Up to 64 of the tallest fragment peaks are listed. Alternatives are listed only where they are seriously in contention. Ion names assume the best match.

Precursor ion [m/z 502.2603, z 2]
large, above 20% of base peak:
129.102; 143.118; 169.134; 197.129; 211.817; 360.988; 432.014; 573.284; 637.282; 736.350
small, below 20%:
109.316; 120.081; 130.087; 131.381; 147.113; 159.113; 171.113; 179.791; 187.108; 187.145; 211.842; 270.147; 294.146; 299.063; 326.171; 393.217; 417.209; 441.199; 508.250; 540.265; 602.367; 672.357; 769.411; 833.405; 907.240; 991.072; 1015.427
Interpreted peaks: 147.113 (y1); 294.146 (y2); 393.217 (y3); 508.250 (y4); 637.282 (y5); 736.350 (y6); 833.405 (y7); 417.209 (y7++); 171.113 (b2); 129.102 (y1-H2O); 130.087 (y1-NH3); 573.284 (y5-CH4SO); 672.357 (y6-CH4SO); 769.411 (y7-CH4SO); 143.118 (a2); 326.171 (internal-PVE); 441.199 (internal-PVED); 540.265 (internal-PVEDV)
Plausible peptides:
1. GLPVEDVM(ox)K | confident, 99%
Modified residues: oxidation on M8; Formula: C43H74N10O15S; Intensity explained: 52%; Residues the ladder does not order: G1-L2

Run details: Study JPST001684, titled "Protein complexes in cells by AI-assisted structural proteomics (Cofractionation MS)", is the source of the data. The biological source of the sample is Bacillus subtilis subsp. subtilis str. 168. Sample conditions: strain: 168. Digestion of the proteins employed trypsin. The measurements were made on Q Exactive.